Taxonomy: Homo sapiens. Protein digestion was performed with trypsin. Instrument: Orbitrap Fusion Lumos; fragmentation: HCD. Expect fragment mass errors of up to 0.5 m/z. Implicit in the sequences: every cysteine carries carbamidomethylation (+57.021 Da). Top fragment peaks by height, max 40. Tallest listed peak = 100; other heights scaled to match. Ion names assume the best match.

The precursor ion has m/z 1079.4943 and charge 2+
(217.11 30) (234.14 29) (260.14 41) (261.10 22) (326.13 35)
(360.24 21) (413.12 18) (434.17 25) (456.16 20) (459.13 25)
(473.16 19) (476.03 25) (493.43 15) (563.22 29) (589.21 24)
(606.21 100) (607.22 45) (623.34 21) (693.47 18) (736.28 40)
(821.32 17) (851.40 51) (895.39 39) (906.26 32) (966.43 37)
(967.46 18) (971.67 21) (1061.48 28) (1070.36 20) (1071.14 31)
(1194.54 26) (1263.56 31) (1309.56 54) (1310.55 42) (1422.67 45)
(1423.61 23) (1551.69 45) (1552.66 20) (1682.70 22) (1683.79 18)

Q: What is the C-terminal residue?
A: That is lysine (K).

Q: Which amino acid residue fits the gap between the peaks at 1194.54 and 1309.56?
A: The spacing comes out at 115.02. That corresponds to aspartate (D), residue mass 115.03.

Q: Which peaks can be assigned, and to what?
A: 217.11 (b2+) | 234.14 (y2+) | 434.17 (y4+) | 459.13 (b4-NH3+) | 476.03 (b4+) | 563.22 (y5+) | 589.21 (b5-H2O+) | 623.34 (b11-H2O++) | 736.28 (b6+) | 821.32 (a7+) | 895.39 (y8+) | 906.26 (y16++) | 966.43 (y9+) | 967.46 (y9+ M+1) | 971.67 (y17++) | 1061.48 (y10-H2O+ or b9-H2O+) | 1070.36 (precursor-H2O++) | 1194.54 (y11+) | 1263.56 (b11+) | 1309.56 (y12+) | 1310.55 (y12+ M+1) | 1422.67 (y13+) | 1423.61 (y13+ M+1) | 1551.69 (y14+) | 1552.66 (y14+ M+1) | 1682.70 (y15+) | 1683.79 (y15+ M+1)

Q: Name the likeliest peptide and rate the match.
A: SEMKMEIDDLASNMETVSK (confidence 0.99)

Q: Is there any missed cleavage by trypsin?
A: 1: after K4.

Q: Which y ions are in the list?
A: y2, y4, y5, y8, y9, y11, y12, y13, y14, y15, y16 and y17.